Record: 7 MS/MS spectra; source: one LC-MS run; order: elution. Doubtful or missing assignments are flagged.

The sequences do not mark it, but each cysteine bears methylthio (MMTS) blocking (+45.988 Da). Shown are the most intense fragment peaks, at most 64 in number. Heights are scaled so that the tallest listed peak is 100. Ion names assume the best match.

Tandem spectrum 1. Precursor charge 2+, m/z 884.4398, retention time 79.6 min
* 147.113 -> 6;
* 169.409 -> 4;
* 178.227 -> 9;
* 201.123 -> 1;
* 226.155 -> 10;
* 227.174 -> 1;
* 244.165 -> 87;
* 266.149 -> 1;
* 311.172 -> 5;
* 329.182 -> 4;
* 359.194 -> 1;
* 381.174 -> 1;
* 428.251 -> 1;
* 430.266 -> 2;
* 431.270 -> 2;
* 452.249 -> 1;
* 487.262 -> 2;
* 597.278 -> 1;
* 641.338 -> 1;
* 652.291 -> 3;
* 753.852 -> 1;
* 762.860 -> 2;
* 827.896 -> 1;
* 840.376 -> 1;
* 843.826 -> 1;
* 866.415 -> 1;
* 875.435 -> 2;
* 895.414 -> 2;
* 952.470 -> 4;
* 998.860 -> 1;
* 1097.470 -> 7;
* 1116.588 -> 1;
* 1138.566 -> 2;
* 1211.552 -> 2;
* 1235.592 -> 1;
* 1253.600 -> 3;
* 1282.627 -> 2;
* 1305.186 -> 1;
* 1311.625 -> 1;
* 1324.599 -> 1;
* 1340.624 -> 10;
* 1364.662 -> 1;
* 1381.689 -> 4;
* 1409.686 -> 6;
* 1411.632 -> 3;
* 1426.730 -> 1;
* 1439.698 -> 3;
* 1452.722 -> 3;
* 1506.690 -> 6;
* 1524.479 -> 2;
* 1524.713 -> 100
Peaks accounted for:
1524.713 → b15
244.165 → y2
226.155 → y2-H2O
1340.624 → y13
147.113 → y1
1409.686 → b14
311.172 → b3-H2O
1381.689 → a14
329.182 → b3
1439.698 → y14
652.291 → b6
1253.600 → y12
875.435 → precursor-H2O^2
1211.552 → b12
428.251 → b4
1116.588 → y11
359.194 → y3
827.896 → y16^2
201.123 → b2
1235.592 → y12-H2O
Top hit: LSQVSDSVSGQTVVDPK + a sodium ion in place of a proton (+21.982 Da) (site open)
Probability correct: 90%

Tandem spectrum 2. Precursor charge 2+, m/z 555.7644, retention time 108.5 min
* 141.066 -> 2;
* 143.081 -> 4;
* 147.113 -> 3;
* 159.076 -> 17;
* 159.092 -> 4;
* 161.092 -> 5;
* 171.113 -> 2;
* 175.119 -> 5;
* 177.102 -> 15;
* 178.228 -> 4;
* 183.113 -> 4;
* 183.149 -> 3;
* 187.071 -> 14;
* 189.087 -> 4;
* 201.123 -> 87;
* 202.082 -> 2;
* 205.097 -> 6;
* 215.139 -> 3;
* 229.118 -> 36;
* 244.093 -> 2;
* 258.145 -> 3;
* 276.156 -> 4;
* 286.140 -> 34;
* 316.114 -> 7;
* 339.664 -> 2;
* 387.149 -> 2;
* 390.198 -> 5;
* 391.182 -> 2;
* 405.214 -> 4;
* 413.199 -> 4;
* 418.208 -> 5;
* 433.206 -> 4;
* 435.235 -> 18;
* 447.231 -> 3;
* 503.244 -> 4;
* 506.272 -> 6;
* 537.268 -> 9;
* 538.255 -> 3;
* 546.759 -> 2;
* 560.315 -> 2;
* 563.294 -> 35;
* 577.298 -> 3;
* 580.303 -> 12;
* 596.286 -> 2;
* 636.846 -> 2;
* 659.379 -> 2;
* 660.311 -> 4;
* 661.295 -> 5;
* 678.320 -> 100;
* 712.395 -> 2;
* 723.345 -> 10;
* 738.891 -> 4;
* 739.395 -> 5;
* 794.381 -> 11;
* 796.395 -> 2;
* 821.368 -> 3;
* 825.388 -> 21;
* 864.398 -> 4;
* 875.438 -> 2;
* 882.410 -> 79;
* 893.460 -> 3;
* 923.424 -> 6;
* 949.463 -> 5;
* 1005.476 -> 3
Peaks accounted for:
678.320 → y6
201.123 → a2
882.410 → y8
229.118 → b2
563.294 → y5
286.140 → b3
825.388 → y7
435.235 → y3
177.102 → internal GF-CO
205.097 → internal GF
506.272 → y4
175.119 → y1
418.208 → y3-NH3
661.295 → y6-NH3
433.206 → b4
405.214 → a4
413.199 → y7^2
258.145 → a3
546.759 → precursor-H2O^2
339.664 → y6^2
244.093 → internal N[Deamidated]GA
171.113 → internal LG
Top hit: DLGFN[Deamidated]GAPYR
Probability correct: 99%

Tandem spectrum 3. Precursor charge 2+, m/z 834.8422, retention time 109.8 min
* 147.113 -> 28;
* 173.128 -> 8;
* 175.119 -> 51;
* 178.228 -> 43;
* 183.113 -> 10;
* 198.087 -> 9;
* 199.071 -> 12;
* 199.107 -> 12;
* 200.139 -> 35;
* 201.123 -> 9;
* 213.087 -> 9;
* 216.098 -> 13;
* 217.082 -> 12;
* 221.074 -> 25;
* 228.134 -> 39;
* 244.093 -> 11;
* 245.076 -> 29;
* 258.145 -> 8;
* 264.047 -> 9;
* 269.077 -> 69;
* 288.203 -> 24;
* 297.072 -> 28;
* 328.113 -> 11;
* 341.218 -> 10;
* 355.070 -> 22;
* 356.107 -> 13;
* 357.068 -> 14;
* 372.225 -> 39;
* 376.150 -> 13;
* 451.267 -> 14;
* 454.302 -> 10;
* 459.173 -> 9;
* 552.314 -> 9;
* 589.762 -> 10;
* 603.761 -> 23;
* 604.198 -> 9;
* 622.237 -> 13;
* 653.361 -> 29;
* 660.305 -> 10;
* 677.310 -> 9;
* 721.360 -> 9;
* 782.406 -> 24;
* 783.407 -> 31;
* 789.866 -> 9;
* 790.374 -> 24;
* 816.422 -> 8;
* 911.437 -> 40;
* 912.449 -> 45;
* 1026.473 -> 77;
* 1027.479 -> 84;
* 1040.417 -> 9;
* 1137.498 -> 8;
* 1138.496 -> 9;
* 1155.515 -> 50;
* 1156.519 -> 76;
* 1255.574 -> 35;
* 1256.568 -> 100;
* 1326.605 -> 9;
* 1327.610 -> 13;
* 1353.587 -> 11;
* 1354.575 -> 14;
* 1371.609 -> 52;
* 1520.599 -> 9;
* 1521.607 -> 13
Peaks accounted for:
1256.568 → y10
1027.479 → y8 iso1
1026.473 → y8
1156.519 → y9 iso1
269.077 → a2
175.119 → y1
1155.515 → y9
783.407 → y6 iso1
653.361 → y5
297.072 → b2
288.203 → y2
782.406 → y6
451.267 → y3
1353.587 → y11-NH3
1138.496 → y9-NH3
552.314 → y4
1137.498 → y9-H2O
Top hit: FCNTEDEETTYLR with an M+2 precursor
Probability correct: 95%

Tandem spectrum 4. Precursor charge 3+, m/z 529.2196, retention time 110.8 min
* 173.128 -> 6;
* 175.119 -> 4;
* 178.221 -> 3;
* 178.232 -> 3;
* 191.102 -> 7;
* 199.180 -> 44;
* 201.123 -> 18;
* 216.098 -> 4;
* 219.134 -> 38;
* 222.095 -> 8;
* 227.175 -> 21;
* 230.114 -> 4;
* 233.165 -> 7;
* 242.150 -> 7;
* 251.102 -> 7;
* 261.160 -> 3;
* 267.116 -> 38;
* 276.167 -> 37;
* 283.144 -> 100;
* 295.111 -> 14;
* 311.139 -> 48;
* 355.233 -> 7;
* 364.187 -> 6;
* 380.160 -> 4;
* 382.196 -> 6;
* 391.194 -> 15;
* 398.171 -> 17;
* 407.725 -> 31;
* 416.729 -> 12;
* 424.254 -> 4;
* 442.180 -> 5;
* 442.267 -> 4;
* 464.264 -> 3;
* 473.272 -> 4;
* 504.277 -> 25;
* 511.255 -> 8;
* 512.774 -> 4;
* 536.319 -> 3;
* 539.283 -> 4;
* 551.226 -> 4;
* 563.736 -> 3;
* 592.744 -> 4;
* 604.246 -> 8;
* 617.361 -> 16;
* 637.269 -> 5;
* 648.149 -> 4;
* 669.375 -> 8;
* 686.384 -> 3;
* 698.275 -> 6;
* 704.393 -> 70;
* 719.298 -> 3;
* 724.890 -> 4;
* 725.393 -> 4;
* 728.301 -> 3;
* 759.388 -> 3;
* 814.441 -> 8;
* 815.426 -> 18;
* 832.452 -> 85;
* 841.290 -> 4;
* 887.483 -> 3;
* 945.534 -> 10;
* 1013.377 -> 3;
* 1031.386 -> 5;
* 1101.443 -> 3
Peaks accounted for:
267.116 → a2
295.111 → b2
604.246 → b10^2
191.102 → y2
698.275 → b12^2
1031.386 → y10
637.269 → y12-H2O^2
442.180 → b3
841.290 → y8-H2O
230.114 → y3-H2O
1013.377 → y10-H2O
563.736 → y11-H2O^2
Top hit: MYFLTAHHCGMGTA
Probability correct: 65%

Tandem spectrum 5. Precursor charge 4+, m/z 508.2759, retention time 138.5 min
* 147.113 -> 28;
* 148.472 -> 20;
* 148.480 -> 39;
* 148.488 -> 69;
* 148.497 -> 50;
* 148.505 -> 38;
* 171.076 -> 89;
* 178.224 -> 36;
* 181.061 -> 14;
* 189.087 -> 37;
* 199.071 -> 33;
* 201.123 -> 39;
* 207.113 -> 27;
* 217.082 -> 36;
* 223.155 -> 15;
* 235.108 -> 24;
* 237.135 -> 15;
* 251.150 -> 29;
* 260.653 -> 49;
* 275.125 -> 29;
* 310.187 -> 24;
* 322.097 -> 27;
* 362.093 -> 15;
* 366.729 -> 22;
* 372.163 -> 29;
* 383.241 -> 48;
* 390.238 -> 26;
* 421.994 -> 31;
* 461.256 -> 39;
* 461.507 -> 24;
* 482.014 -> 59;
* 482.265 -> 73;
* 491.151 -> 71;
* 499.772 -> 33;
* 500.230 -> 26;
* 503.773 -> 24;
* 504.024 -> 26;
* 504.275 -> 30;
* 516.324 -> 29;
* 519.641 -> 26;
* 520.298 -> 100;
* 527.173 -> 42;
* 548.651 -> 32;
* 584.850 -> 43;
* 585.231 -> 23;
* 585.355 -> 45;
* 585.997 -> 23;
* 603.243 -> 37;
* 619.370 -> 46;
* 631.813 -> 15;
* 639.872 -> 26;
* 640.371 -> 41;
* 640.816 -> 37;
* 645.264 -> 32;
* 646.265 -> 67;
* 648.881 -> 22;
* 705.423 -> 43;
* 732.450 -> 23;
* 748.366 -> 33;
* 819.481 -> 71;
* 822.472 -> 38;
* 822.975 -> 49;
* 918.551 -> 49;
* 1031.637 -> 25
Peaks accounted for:
520.298 → y4
171.076 → b2-H2O
819.481 → y7
918.551 → y8
822.975 → y14^2 iso1
260.653 → y4^2
383.241 → y3
619.370 → y5
585.355 → y10^2 iso1
584.850 → y10^2
705.423 → y12^2
640.371 → y11-NH3^2
461.256 → y16^4
201.123 → internal SL
822.472 → y14^2
603.243 → b6-H2O
640.816 → b12-H2O^2
189.087 → b2
199.071 → internal SE[Dehydrated]
548.651 → y14^3
504.275 → precursor-NH3^4 iso1
275.125 → internal HH
516.324 → y9^2
251.150 → internal HI
147.113 → y1
207.113 → internal SF-CO
390.238 → y10^3
639.872 → y11-H2O^2
504.024 → precursor-NH3^4
519.641 → y13^3
500.230 → b9^2
1031.637 → y9
503.773 → precursor-H2O^4
310.187 → y5^2
461.507 → y16^4 iso1
235.108 → internal SF
732.450 → y6
648.881 → y11^2
366.729 → y6^2
223.155 → internal HI-CO
237.135 → internal VH
181.061 → internal SE[Dehydrated]-H2O
Top hit: STSE[Dehydrated]SFIQHIVSLVHHVK
Probability correct: 35%
Other candidates: ST[Dehydrated]SESFIQHIVSLVHHVK 25%; STS[Dehydrated]ESFIQHIVSLVHHVK 15%; S[Dehydrated]TSESFIQHIVSLVHHVK 10%

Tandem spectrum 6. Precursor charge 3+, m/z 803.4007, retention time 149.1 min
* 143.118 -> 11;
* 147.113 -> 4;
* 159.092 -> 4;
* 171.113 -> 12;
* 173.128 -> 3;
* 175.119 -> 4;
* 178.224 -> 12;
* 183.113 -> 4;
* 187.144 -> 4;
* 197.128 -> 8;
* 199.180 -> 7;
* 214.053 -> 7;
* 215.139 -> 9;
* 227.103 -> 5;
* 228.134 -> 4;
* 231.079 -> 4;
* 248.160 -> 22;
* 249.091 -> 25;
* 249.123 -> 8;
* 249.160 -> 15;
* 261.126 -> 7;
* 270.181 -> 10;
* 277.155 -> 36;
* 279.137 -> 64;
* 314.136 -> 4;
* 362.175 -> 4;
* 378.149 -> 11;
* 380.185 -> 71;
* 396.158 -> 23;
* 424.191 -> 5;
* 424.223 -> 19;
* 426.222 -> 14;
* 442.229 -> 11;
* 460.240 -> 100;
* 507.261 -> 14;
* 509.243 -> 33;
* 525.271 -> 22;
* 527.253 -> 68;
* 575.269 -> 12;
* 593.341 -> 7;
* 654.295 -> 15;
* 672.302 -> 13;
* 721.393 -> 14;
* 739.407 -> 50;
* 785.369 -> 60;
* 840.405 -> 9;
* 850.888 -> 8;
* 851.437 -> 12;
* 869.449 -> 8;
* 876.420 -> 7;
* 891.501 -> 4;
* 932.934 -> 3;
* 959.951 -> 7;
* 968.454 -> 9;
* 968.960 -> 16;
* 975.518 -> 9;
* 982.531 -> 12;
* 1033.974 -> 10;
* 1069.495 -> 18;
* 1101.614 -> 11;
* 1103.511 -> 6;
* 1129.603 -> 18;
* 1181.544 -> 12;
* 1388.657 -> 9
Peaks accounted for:
1069.495 → y20^2
968.960 → y18^2 iso1
171.113 → b2
143.118 → a2
270.181 → b3
1033.974 → y19^2
840.405 → y15^2
1388.657 → y12
968.454 → y18^2
593.341 → y5
959.951 → y18-NH3^2
175.119 → y1
932.934 → y17^2
Top hit: GLVAMANAGPHDNGSQFFFTLGR with an M+1 precursor
Probability correct: 75%

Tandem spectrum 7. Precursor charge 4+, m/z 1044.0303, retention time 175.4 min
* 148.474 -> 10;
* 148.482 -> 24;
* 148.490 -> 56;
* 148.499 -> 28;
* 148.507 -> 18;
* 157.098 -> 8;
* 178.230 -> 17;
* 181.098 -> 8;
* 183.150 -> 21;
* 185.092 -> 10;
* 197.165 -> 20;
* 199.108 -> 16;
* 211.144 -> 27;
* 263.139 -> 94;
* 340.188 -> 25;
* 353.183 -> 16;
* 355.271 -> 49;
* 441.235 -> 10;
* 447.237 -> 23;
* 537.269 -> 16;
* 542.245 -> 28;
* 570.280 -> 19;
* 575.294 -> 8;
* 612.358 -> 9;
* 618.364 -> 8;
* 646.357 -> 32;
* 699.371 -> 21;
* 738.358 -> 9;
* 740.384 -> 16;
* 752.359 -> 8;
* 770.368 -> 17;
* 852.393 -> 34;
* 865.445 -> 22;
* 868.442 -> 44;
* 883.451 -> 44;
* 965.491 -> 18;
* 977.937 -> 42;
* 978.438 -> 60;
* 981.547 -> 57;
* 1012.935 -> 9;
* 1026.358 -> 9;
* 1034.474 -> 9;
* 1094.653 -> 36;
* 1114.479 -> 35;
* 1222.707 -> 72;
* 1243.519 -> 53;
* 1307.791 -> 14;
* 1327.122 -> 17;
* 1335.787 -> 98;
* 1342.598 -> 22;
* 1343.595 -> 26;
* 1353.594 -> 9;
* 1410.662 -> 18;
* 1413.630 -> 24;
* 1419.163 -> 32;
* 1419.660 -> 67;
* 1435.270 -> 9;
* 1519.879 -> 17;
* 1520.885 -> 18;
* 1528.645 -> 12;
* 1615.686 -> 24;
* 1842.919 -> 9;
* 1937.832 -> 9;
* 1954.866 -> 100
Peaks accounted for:
1954.866 → y16
1335.787 → b12
1222.707 → b11
1419.660 → y25^2 iso1
978.438 → y16^2 iso1
981.547 → b9
1243.519 → y9
355.271 → b3
977.937 → y16^2
1094.653 → b10
1114.479 → y8
852.393 → y6
1419.163 → y25^2
542.245 → internal PLESD
211.144 → internal IP
1343.595 → y10 iso1
340.188 → internal PLE
1615.686 → y13
1413.630 → y11
447.237 → y3
1342.598 → y10
183.150 → internal IP-CO
570.280 → internal PTLEE
1520.885 → b14 iso1
965.491 → y7
1410.662 → y25-NH3^2
1327.122 → y23^2
1519.879 → b14
199.108 → internal PT
1307.791 → a12
1528.645 → y12
185.092 → internal PS
441.235 → internal PTLE
1034.474 → y17^2
738.358 → y5
1937.832 → y16-NH3
575.294 → y4
181.098 → internal PT-H2O
157.098 → internal PS-CO
Top hit: KIIPTLEEGLQLPSPTATSQLPLESDAVECLNYQHYK with an M+1 precursor
Probability correct: 99%

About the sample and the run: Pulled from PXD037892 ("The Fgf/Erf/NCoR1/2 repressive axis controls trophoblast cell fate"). Organism(s): Mus musculus. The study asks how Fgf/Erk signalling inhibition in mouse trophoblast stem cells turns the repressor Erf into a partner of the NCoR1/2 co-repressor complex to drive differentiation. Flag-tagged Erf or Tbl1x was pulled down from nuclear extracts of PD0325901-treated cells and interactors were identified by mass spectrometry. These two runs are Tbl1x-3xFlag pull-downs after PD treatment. Conditions of this sample: strain: TSGFP trophoblast stem cell line; material: trophoblast stem cells; genotype: Tbl1x-3xFlag overexpression; treatment: PD0325901; dose: 3 µM; extract: anti-FLAG co-immunoprecipitation of nuclear extract, on-bead digest; method: Orbitrap Fusion Lumos. The digesting enzyme was trypsin. Peptides were fragmented with HCD.